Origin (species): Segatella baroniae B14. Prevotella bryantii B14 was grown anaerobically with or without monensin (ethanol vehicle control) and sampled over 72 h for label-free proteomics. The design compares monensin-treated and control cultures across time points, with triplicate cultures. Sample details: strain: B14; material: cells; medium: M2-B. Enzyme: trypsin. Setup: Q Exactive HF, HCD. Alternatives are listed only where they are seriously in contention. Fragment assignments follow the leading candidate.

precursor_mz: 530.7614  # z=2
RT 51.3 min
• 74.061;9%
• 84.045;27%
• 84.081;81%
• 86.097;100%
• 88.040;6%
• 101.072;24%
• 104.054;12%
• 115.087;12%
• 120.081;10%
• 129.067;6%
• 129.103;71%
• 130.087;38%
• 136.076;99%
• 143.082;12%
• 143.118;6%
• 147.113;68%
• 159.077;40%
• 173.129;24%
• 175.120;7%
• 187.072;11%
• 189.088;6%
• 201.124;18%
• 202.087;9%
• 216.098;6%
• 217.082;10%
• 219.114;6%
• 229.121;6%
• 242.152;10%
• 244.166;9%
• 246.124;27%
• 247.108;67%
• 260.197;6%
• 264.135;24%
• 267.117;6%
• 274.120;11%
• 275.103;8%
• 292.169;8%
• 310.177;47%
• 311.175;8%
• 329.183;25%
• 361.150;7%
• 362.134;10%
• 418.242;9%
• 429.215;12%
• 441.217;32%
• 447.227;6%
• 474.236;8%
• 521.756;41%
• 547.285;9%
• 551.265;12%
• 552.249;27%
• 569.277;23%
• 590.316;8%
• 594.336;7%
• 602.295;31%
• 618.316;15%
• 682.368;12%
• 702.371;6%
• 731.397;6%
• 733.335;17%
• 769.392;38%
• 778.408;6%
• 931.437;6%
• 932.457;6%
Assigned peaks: 147.113 y1 +K, 310.177 y2 +Y, 441.217 y3 +M, 569.277 y4 +Q, 769.392 y6 +SL, 932.457 y7 +Y, 129.103 y1-H2O, 130.087 y1-NH3, 292.169 y2-H2O, 551.265 y4-H2O, 552.249 y4-NH3, 274.120 b2-H2O, 275.103 b2-NH3, 361.150 b3-H2O, 362.134 b3-NH3, 474.236 b4-H2O, 602.295 b5-H2O, 733.335 b6-H2O, 101.072 a1, 264.135 a2, 521.756 parent-H2O++, 173.129 internal SL-CO, 201.124 internal SL, 242.152 internal LQ, 329.183 internal SLQ, 84.045 imm(Q-NH3), 84.081 imm(K-NH3), 86.097 imm(L/I), 104.054 imm(M), 136.076 imm(Y)
First choice: QYSLQMYK
ID confidence: very strong
Modifications: none
Cleavages seen: 6 of 7
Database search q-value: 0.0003
Protein's organism: Segatella baroniae
Measured neutral mass: 1059.508 Da
Residues whose order the peaks leave open: S3-L4